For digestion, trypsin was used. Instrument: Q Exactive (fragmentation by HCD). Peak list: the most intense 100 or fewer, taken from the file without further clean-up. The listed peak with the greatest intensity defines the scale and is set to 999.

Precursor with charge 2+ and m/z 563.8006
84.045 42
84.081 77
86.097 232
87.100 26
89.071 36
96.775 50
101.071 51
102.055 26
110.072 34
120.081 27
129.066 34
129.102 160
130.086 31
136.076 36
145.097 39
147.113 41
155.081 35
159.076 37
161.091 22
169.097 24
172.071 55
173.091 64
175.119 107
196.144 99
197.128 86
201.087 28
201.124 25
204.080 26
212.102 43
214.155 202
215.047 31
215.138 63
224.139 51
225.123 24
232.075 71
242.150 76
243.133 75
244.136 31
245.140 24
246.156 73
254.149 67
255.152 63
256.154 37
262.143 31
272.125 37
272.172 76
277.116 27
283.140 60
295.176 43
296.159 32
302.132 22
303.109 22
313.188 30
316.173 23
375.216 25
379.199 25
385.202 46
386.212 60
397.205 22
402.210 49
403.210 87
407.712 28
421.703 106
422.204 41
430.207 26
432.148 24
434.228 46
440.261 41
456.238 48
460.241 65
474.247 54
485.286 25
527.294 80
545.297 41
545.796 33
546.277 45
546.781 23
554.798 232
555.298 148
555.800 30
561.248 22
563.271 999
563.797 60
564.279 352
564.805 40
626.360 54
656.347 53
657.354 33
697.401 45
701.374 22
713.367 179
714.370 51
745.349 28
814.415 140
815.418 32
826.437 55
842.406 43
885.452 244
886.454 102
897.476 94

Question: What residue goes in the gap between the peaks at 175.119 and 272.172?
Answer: Difference 97.053, in line with proline (P) (residue mass 97.053).

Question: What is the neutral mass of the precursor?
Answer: 1125.587 Da. Working: subtract the proton mass 1.00728 from the m/z, then multiply by 2.

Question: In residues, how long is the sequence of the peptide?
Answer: Its length is 11 residues.

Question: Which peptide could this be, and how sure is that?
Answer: {"QIATGGNVNPR": "high, 99%"}

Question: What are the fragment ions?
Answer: y_9 = 885.45, L/I immonium = 86.10, precursor-H2O++ = 554.80, a_2 = 214.16, y_7 = 713.37, precursor-H2O++ 13C = 555.30, y_8 = 814.42, y_1 = 175.12, y_9 13C = 886.45, y_2 = 272.17, b_2 = 242.15, y_3 = 386.21, precursor++ = 563.80, y_6 = 656.35, y_7 13C = 714.37, b_2-H2O = 224.14, a_1 = 101.07, y_9-H2O++ = 434.23, b_3-H2O = 295.18, Q-NH3 immonium = 84.05, y_6 13C = 657.35, y_8 13C = 815.42, b_3-NH3 = 296.16, precursor-H2O++ 13C2 = 555.80, b_3 = 313.19, y_8++ = 407.71, L/I immonium 13C = 87.10, y_4 = 485.29, b_2-NH3 = 225.12, b_4-NH3 = 397.21

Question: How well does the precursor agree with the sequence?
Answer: The computed m/z is 563.8018; the error is therefore -2.1 ppm.

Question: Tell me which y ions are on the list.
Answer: y1, y2, y3, y4, y6, y7, y8 and y9.